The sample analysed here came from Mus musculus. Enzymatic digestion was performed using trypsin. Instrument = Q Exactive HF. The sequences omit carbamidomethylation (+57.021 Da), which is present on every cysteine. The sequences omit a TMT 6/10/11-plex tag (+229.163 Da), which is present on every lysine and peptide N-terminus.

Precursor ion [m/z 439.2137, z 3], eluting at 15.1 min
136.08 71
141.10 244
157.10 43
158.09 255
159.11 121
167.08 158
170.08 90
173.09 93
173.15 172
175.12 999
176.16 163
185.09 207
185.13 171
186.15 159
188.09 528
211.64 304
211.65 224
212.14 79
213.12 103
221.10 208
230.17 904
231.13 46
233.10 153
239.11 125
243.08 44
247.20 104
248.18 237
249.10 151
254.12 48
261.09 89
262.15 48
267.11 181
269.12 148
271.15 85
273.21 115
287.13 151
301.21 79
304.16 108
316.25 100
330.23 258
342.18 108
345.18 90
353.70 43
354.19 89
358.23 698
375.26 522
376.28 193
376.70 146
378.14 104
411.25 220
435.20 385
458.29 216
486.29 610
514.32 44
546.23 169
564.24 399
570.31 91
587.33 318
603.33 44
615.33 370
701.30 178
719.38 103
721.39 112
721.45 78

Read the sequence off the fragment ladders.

The neutral mass calculated from the precursor m/z 439.2137 and charge 3+ is 1314.619 Da.

y series (read from the C-terminus; start 19.018, water plus a proton):
y1 175.12: +156.10 = R
y2 304.16: +129.04 = E
y3 435.20: +131.04 = M
y4 564.24: +129.04 = E
y5 701.30: +137.06 = H
Going from the last y ion to the whole peptide (MH+): 614.33 = a gap, left open

Reading the b ions from the N-terminus, with a proton (1.007) as the start:
b1 358.23: +357.22 = Q with the terminal +229.16
b2 486.29: +128.06 = Q
b3 615.33: +129.04 = E

Peptide match QQEHEMER; calc. mass 1314.619 Da.

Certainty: 99%
Peak identities: 158.09 (y1-NH3), 175.12 (y1), 230.17 (whole tag), 233.10 (internal EM-CO), 239.11 (internal EH-CO), 243.08 (internal EM-H2O), 249.10 (internal EH-H2O), 261.09 (internal EM), 267.11 (internal EH), 287.13 (y2-NH3), 304.16 (y2), 330.23 (a1), 358.23 (b1), 376.70 (b4++), 435.20 (y3), 458.29 (a2), 486.29 (b2), 546.23 (y4-H2O), 564.24 (y4), 587.33 (a3), 615.33 (b3), 701.30 (y5)